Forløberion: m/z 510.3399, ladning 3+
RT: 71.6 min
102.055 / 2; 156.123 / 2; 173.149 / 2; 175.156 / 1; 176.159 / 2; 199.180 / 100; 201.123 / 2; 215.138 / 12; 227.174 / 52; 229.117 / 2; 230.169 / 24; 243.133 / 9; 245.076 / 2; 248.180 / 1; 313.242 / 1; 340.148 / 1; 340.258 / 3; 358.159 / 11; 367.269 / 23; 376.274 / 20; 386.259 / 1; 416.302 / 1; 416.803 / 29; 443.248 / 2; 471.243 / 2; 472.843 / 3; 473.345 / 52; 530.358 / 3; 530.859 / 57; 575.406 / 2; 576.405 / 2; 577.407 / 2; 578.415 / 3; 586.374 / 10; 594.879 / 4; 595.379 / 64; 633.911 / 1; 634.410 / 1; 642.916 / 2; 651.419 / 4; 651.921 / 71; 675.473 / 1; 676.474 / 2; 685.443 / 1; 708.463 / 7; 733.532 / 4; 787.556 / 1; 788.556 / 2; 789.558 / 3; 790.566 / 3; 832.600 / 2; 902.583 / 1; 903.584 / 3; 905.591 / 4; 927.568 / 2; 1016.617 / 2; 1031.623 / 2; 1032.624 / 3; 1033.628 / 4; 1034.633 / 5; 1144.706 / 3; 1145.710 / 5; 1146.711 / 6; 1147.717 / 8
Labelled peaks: 102.055 = E immonium, 199.180 = a2, 201.123 = int(DL-CO), 215.138 = int(LE-CO), 227.174 = b2, 229.117 = int(DL), 230.169 = whole tag, 243.133 = int(LE), 245.076 = int(ED), 340.148 = int(LED-H2O), 340.258 = b3, 358.159 = int(LED), 367.269 = y2++, 376.274 = y1, 416.803 = y3++, 471.243 = int(LLED), 473.345 = y4++, 530.859 = y5++, 586.374 = y6-H2O++, 595.379 = y6++, 642.916 = y7-H2O++, 651.921 = y7++, 685.443 = int(DLVK[TMT6plex]), 708.463 = y8++, 733.532 = y2, 832.600 = y3
Best hit: LLLEDLVK[TMT6plex]K[TMT6plex] (almost certain)
Theoretical neutral mass: 1528.0006 Da | Precursor mass error: -1.8 ppm | Intensity explained: 85% | Source protein: Acetyl-CoA carboxylase 1 (Acaca, Q5SWU9) | Measured neutral mass: 1527.998 Da

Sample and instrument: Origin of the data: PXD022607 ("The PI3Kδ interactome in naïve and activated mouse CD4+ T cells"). The sample under study is from Mus musculus. Recorded for this sample: material: CD4+ T cell blasts; extract: streptavidin affinity purification; mixed: p110δ-AviTag vs control pull-down, unstimulated vs TCR-stimulated. Protease used: trypsin. Note that the data were acquired on Q Exactive Plus with HCD fragmentation.